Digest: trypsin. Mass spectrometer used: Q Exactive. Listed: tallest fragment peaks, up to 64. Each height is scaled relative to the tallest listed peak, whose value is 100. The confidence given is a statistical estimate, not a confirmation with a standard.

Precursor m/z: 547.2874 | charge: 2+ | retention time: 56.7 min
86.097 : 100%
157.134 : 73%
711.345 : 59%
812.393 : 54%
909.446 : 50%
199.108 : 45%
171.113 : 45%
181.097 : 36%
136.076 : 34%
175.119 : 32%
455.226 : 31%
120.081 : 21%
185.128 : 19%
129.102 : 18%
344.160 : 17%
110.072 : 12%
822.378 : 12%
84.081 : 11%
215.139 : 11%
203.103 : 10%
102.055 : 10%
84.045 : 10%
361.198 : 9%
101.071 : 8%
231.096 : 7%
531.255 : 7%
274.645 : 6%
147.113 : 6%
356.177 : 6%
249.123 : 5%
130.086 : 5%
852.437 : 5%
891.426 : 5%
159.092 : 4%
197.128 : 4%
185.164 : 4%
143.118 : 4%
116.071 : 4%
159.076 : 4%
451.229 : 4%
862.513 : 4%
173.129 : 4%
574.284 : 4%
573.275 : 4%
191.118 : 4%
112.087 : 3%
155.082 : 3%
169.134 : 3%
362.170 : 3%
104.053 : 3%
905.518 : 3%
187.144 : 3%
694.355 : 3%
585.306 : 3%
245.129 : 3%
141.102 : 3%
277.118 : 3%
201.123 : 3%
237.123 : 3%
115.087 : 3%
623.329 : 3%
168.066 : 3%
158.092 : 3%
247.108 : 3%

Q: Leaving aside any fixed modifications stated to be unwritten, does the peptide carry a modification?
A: No modification to report.

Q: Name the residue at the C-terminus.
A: Arginine [R].

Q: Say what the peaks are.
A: 86.097 L/I immonium; 157.134 a2; 711.345 y5; 812.393 y6; 909.446 y7; 199.108 int PT; 171.113 int PT-28; 181.097 int PT-18; 136.076 Y immonium; 175.119 y1; 455.226 y7^2; 120.081 F immonium; 185.128 b2; 344.160 int PTY-18; 102.055 E immonium; 84.045 E-18 immonium; 531.255 y4-17; 274.645 y4^2; 356.177 y5^2; 249.123 int FE-28; 451.229 y3; 112.087 R-17 immonium; 362.170 int PTY; 245.129 int PF; 277.118 int FE; 158.092 y1-17

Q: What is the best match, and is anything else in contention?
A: ALPTYPFER
Confidence: confident
Competing matches: none in contention

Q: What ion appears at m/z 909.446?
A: At m/z 909.446: y7, corresponding to the last 7 residues (PTYPFER), charge 1+.

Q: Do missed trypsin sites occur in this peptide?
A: Zero.

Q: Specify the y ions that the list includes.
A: y1, y3, y4, y5, y6 and y7.

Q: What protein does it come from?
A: Polyketide synthase type I (MXAN_4298, Q1D4F0), residues 896 to 904.